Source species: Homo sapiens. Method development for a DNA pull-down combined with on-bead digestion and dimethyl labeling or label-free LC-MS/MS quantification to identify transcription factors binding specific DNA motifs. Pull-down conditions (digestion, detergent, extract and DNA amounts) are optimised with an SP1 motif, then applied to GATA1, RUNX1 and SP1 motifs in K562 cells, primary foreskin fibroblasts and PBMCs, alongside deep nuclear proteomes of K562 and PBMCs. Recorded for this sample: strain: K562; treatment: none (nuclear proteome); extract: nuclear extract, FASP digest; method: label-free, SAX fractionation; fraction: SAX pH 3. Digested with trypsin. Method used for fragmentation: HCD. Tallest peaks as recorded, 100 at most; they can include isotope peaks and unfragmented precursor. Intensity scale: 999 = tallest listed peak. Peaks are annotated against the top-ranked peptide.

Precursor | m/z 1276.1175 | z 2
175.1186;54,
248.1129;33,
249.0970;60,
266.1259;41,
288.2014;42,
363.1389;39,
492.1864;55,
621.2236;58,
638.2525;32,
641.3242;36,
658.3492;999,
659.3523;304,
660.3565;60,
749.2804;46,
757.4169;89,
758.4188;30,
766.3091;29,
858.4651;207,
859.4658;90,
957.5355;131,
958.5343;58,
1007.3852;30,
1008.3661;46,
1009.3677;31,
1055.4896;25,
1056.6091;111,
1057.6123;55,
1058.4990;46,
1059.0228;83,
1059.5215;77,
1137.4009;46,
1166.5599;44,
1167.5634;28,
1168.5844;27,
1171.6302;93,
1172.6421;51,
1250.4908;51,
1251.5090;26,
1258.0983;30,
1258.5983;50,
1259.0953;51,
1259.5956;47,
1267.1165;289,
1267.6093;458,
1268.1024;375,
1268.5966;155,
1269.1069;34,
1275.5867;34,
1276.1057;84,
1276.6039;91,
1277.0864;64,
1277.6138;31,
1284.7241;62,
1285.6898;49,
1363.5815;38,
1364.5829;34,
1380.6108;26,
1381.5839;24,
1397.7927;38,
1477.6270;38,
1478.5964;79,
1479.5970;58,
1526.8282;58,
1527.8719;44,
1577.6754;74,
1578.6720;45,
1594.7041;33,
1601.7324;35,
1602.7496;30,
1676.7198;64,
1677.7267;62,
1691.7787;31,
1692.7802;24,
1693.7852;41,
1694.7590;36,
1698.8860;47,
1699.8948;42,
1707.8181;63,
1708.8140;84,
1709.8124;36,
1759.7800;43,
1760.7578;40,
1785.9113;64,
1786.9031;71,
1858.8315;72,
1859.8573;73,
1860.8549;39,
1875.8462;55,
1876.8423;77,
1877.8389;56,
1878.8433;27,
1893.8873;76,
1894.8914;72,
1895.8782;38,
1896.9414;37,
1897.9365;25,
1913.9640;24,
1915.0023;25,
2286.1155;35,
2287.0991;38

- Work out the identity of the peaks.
  y1 = 175.12, b2-H2O = 248.11, b2-NH3 = 249.10, b2 = 266.13, y2 = 288.20, b3-NH3 = 363.14, b4-NH3 = 492.19, b5-NH3 = 621.22, b5 = 638.25, y6-NH3 = 641.32, y6 = 658.35, y6 M+1 = 659.35, y6 M+2 = 660.36, b6-NH3 = 749.28, y7 = 757.42, y7 M+1 = 758.42, b6 = 766.31, y8 = 858.47, y8 M+1 = 859.47, y9 = 957.54, y9 M+1 = 958.53, b9-H2O = 1007.39, b9-NH3 = 1008.37, b9-NH3 M+1 = 1009.37, y10 = 1056.61, y10 M+1 = 1057.61, b10-NH3 = 1137.40, y11 = 1171.63, y11 M+1 = 1172.64, b11-NH3 = 1250.49, parent-H2O++ = 1267.12, parent-H2O++ M+1 = 1267.61, parent-H2O++ M+2 = 1268.10, parent-H2O++ M+3 = 1268.60, parent++ = 1276.11, parent++ M+1 = 1276.60, y12 = 1284.72, b12-NH3 = 1363.58, b12-NH3 M+1 = 1364.58, b12 = 1380.61, y13 = 1397.79, b13-H2O = 1477.63, b13-NH3 = 1478.60, b13-NH3 M+1 = 1479.60, y14 = 1526.83, b14-NH3 = 1577.68, b14-NH3 M+1 = 1578.67, b14 = 1594.70, b15-NH3 = 1676.72, b15-NH3 M+1 = 1677.73, b15 = 1693.79, y16 = 1698.89, y16 M+1 = 1699.89, y17 = 1785.91, y17 M+1 = 1786.90, b17-H2O = 1875.85, b17-NH3 = 1876.84, b17-NH3 M+1 = 1877.84, b17-NH3 M+2 = 1878.84, b17 = 1893.89, b17 M+1 = 1894.89, y18-NH3 = 1896.94, y18-NH3 M+1 = 1897.94, y18 = 1913.96, y21 = 2286.12

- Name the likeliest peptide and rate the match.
  QHNEEQSGDELLDVVTVPSGELR (high, 99%)

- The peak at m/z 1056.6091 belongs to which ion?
  The peak at m/z 1056.6091 is the ion y10, which here means the last 10 residues (VVTVPSGELR), charge 1+.

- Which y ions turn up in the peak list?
  y1, y2, y6, y7, y8, y9, y10, y11, y12, y13, y14, y16, y17, y18 and y21.